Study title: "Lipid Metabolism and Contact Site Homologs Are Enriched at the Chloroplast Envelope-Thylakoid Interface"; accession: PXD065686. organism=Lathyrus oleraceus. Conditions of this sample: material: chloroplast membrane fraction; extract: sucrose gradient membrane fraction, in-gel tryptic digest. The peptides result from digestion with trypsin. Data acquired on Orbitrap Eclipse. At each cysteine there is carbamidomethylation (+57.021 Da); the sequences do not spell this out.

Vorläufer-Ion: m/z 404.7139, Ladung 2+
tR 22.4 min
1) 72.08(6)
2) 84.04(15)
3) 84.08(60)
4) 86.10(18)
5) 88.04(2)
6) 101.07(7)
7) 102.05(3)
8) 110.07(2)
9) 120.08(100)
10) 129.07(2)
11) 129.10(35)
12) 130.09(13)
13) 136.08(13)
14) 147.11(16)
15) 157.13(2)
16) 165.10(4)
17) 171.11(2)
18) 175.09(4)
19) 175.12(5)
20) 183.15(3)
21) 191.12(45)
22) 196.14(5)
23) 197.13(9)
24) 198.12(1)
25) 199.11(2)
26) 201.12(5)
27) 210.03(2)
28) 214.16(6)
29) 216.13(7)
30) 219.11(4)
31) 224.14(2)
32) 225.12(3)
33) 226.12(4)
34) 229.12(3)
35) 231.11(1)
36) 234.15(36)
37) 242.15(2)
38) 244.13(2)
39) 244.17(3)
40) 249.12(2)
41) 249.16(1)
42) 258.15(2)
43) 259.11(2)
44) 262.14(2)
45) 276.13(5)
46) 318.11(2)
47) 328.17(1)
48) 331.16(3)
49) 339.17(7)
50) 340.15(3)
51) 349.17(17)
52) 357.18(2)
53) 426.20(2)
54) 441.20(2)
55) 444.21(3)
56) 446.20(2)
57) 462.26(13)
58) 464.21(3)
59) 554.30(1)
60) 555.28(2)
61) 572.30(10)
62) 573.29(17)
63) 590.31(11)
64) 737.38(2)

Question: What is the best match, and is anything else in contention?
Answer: AFQIN[+0.9840]SK
Estimated probability: 0.99
Not ruled out: none

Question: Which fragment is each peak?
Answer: 84.04 = immonium Q-NH3; 84.08 = immonium K-NH3; 86.10 = immonium L/I; 101.07 = immonium Q; 120.08 = immonium F; 129.10 = y1-H2O; 130.09 = y1-NH3; 147.11 = y1; 191.12 = a2; 201.12 = internal IN[+0.9840]-CO; 214.16 = internal QI-CO; 216.13 = y2-H2O; 219.11 = b2; 229.12 = internal IN[+0.9840]; 234.15 = y2; 242.15 = internal QI; 276.13 = internal FQ; 331.16 = y3-H2O; 349.17 = y3; 357.18 = internal QIN[+0.9840]; 444.21 = internal QIN[+0.9840]S; 462.26 = y4; 572.30 = y5-H2O; 573.29 = y5-NH3; 590.31 = y5; 737.38 = y6

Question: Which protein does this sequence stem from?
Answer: Protein TRIGALACTOSYLDIACYLGLYCEROL 2 (KIW84_020685, A0A9D5B2Y1, Pisum sativum), residues 120 to 126.

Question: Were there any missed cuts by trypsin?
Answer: No site was missed.

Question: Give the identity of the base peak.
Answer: It is immonium F at m/z 120.08: the immonium ion of phenylalanine.